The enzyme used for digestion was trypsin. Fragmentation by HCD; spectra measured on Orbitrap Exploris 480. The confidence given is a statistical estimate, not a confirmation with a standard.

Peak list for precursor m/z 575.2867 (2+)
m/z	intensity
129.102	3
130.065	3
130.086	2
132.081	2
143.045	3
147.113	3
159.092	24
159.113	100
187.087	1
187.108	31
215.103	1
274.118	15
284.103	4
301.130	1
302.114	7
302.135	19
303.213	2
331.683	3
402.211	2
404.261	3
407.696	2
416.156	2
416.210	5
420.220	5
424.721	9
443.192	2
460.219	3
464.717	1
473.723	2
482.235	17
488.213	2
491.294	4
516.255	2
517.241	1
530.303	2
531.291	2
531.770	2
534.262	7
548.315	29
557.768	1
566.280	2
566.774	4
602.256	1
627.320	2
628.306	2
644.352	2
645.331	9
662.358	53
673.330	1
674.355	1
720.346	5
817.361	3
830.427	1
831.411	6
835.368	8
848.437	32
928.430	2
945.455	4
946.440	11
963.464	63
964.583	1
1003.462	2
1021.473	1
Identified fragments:
  129.102 y1-H2O
  130.086 y1-NH3
  147.113 y1
  159.092 imm(W)
  159.113 a2
  187.108 b2
  215.103 internal VD
  274.118 internal DW-CO
  301.130 internal WN
  302.114 internal DW
  302.135 b3
  303.213 y2
  331.683 y6++
  402.211 internal GSTR
  404.261 y3
  416.156 internal DWN
  416.210 y7-NH3++
  424.721 y7++
  460.219 a4
  473.723 y8-NH3++
  482.235 y8++
  488.213 b4
  491.294 y4
  530.303 y5-H2O
  531.291 y5-NH3
  531.770 y9++
  548.315 y5
  566.280 precursor-H2O++
  566.774 precursor-NH3++
  602.256 b5
  644.352 y6-H2O
  645.331 y6-NH3
  662.358 y6
  830.427 y7-H2O
  831.411 y7-NH3
  848.437 y7
  945.455 y8-H2O
  946.440 y8-NH3
  963.464 y8
  1003.462 b9
Best candidate: SVDWNGSTRK
Confidence: 99%
Modifications: none | Theoretical neutral mass: 1148.5574 Da | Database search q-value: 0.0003 | Neutral mass: 1148.559 Da | Stretches of unproven order: none